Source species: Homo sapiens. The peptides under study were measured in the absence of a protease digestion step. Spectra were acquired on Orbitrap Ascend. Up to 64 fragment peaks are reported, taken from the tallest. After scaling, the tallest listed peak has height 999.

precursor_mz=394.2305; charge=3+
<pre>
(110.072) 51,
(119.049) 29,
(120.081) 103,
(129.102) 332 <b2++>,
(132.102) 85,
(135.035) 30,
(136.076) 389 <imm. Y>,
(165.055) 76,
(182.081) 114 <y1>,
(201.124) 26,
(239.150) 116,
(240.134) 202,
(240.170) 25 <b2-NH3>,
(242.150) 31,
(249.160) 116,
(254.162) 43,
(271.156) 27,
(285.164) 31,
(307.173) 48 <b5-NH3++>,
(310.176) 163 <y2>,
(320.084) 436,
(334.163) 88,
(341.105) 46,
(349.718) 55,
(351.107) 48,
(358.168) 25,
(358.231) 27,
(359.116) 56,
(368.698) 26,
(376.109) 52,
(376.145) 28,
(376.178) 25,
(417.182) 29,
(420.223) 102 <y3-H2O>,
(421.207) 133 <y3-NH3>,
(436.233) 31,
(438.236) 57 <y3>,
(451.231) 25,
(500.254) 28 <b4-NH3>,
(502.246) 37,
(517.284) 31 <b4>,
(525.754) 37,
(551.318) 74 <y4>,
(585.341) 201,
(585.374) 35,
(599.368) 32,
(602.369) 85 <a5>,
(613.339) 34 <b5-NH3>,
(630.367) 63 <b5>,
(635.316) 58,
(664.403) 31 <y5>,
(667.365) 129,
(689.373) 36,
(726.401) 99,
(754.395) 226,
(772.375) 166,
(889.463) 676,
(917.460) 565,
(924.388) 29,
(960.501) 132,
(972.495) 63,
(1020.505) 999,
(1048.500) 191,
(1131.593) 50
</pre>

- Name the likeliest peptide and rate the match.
  KKMELLQKY, probability 99%

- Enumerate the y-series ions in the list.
  y1, y2, y3, y4 and y5.

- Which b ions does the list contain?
  b2, b4 and b5.

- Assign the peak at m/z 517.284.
  The ion b4 gives the peak at m/z 517.284; it corresponds to the first 4 residues (KKME), charge 1+.

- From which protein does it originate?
  Pre-mRNA-splicing factor ISY1 homolog (ISY1, Q9ULR0), residues 259 to 267.